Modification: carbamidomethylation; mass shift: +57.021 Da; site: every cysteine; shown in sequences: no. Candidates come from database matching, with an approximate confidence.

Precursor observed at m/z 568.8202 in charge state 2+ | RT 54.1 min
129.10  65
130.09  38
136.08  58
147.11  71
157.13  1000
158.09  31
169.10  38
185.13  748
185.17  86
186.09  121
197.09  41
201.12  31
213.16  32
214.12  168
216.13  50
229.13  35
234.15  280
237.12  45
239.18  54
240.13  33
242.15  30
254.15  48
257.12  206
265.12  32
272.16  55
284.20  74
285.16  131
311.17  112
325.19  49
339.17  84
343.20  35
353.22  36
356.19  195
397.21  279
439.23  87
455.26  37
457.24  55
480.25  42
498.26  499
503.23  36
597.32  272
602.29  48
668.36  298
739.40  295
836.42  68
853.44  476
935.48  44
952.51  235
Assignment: ALVNAAVTYSK 0.99
PTMs: none; Molecular formula: C51H85N13O16; Bond coverage: 9 of 10; Source protein: ATP synthase F(0) complex subunit g, mitochondrial (ATP5MG, O75964); Location: 14-24; Neutral mass: 1135.626 Da; Order not fixed by the main ion series: A1-L2
Fragment matches: 129.10 = y1-H2O, 130.09 = y1-NH3, 136.08 = immonium Y, 147.11 = y1, 157.13 = a2, 158.09 = internal NA-CO, 185.13 = b2, 185.17 = internal LV-CO, 186.09 = internal NA, 201.12 = internal VT, 213.16 = internal LV, 214.12 = internal VN, 216.13 = y2-H2O, 234.15 = y2, 237.12 = internal TY-CO, 242.15 = internal AAV, 254.15 = internal AVT-H2O, 257.12 = internal NAA, 265.12 = internal TY, 272.16 = internal AVT, 284.20 = b3, 285.16 = internal VNA, 343.20 = internal AAVT, 356.19 = internal VNAA, 397.21 = y3, 480.25 = y4-H2O, 498.26 = y4, 597.32 = y5, 668.36 = y6, 739.40 = y7, 836.42 = y8-NH3, 853.44 = y8, 935.48 = y9-NH3, 952.51 = y9

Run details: Taxonomy: Homo sapiens. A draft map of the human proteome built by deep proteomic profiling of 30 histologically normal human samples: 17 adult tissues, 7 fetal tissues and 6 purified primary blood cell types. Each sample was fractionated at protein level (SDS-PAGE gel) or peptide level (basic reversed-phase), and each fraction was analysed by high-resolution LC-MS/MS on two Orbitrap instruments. Experimental condition: clinical group: histologically normal; time: fetal; material: placenta; extract: basic reversed-phase peptide fractionation; method: basic reversed-phase fractionation, LTQ Orbitrap Elite; fraction: 11. Frag. method: HCD.